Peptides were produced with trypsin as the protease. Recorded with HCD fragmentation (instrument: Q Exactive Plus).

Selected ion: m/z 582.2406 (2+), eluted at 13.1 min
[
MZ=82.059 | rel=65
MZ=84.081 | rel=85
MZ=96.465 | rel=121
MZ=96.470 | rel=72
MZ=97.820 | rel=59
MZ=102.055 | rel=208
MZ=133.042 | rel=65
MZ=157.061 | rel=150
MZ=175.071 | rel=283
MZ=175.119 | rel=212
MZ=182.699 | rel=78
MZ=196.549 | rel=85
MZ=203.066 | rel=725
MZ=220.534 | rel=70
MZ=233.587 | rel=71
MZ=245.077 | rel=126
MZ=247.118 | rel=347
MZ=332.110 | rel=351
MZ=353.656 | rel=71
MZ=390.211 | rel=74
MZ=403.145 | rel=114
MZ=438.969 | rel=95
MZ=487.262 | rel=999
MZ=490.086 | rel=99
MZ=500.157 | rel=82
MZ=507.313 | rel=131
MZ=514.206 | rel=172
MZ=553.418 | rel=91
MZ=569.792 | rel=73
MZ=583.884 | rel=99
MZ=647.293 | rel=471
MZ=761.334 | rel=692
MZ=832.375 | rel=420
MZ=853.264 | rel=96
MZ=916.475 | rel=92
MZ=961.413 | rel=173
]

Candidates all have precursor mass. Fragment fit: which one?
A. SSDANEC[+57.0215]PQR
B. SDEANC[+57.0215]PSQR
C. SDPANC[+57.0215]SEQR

Choice B, SDEANC[+57.0215]PSQR.

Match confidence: very strong, 99%
Annotated peaks: 487.262 [y4], 203.066 [b2], 761.334 [y6], 647.293 [y5], 832.375 [y7], 332.110 [b3], 175.071 [a2], 175.119 [y1], 102.055 [imm. E], 961.413 [y8], 245.077 [DE internal], 403.145 [b4], 500.157 [b5-NH3], 390.211 [y3], 133.042 [imm. C(cam)]